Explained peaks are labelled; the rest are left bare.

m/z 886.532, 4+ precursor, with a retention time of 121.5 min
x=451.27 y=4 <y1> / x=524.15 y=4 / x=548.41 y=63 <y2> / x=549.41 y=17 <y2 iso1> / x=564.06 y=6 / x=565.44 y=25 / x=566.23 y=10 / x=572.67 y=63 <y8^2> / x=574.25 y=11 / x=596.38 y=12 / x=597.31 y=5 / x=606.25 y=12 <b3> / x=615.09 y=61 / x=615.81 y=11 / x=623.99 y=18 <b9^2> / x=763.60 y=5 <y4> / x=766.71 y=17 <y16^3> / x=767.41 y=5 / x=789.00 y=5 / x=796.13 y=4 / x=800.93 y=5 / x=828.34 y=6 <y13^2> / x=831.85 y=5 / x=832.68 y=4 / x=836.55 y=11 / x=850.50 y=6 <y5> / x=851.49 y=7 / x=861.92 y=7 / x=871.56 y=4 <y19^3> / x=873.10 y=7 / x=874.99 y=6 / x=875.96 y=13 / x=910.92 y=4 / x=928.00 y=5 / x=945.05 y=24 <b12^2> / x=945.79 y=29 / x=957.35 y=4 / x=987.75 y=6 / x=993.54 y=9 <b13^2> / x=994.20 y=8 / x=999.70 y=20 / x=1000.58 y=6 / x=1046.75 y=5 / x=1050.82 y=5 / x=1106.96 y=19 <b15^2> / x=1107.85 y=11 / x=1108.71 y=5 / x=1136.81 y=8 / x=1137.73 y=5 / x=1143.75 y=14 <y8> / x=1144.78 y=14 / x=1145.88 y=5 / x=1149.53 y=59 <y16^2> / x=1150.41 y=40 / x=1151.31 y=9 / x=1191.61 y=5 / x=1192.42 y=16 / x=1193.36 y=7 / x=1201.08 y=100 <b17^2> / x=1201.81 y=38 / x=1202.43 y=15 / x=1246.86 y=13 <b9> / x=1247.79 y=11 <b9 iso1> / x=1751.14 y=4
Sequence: (tmtpro)-ISTPQTNTVPIK(tmtpro)PLISTPPVSSQPK(tmtpro)
Conf.: very high
Competing matches: none close
Modified residues: a TMTpro tag on the N-terminus, a TMTpro tag on K12 and a TMTpro tag on K25; Molecular formula: C142[13C]21H275N33[15N]6O46; Calculated mass: 3542.0905 Da; Share of listed intensity explained: 48%; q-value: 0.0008; Source protein: WW domain-containing adapter protein with coiled-coil (WAC, Q9BTA9); Organism: Homo sapiens; Order taken from the database: I1-T3, P4-T6, N7-V9, P10-K12, S16-T17, P18-V20, S22-Q23

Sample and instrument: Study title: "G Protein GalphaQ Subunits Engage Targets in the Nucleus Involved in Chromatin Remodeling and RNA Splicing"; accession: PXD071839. Species of origin: Homo sapiens. Biotin labeling (500 µM, 1 h), streptavidin pulldown, on-bead trypsin digestion, TMT10plex labeling, high-pH reversed-phase fractionation into 8 fractions; nano-LC C18 on Orbitrap Fusion with multinotch SPS-MS3; Proteome Discoverer 2.4. Experimental condition: strain: HEK293A; material: cells; extract: streptavidin pulldown of biotinylated proteins; multiplexed conditions: Galphaq(Q209L)-TurboID, Galphaq(wild type)-TurboID, TurboID-CaaX control. Proteins were cut into peptides with trypsin. Acquisition details: instrument Orbitrap Fusion, fragmentation CID. The fragment scans are low resolution (about ±0.5 m/z).